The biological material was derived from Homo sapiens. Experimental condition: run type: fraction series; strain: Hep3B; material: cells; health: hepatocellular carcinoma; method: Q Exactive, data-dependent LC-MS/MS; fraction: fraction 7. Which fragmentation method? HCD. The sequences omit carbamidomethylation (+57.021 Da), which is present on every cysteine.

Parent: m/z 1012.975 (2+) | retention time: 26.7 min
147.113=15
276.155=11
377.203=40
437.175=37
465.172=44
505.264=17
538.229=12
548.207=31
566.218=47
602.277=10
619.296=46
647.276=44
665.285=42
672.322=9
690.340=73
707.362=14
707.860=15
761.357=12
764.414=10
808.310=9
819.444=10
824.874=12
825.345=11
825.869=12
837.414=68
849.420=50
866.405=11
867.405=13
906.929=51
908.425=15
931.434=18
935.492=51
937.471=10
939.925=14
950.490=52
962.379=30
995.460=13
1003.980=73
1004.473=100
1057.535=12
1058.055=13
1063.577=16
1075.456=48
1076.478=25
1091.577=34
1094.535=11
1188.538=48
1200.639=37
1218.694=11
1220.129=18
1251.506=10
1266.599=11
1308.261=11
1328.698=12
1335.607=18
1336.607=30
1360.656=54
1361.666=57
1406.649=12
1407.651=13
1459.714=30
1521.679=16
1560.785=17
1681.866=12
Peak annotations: 147.113 -> y1 +K, 276.155 -> y2 +E, 377.203 -> y3 +T, 505.264 -> y4 +Q, 619.296 -> y5 +N, 690.340 -> y6 +A, 837.414 -> y7 +F, 950.490 -> y8 +L, 1063.577 -> y9 +L, 1200.639 -> y10 +H, 1360.656 -> y11 +C, 1459.714 -> y12 +V, 1560.785 -> y13 +T, 849.420 -> y14^2+ +H, 906.929 -> y15^2+ +D, 465.172 -> b4, 566.218 -> b5 +T, 665.285 -> b6 +V, 962.379 -> b8 +CH, 1075.456 -> b9 +L, 538.229 -> b9^2+, 1188.538 -> b10 +L, 1335.607 -> b11 +F, 1406.649 -> b12 +A, 824.874 -> b14^2+ +NQ, 939.925 -> b16^2+ +TE, 602.277 -> y5-NH3, 672.322 -> y6-H2O, 548.207 -> b5-H2O, 647.276 -> b6-H2O, 866.405 -> b15-H2O^2+, 437.175 -> a4, 1003.980 -> p-H2O^2+, 1004.473 -> p-NH3^2+, 1361.666 -> y11 13C, 1407.651 -> b12 13C
Match: PDDHTVCHLLFANQTEK
Reliability: firm
Mods: only the fixed ones
Chemical formula: C87H133N25O29S
Calculated monoisotopic mass: 2023.9422 Da
Intensity explained: 75%
Backbone bonds with an ion: 15 of 16
Source protein: NADH-cytochrome b5 reductase 3 (CYB5R3, P00387)
Organism: Homo sapiens
Measured neutral mass: 2023.935 Da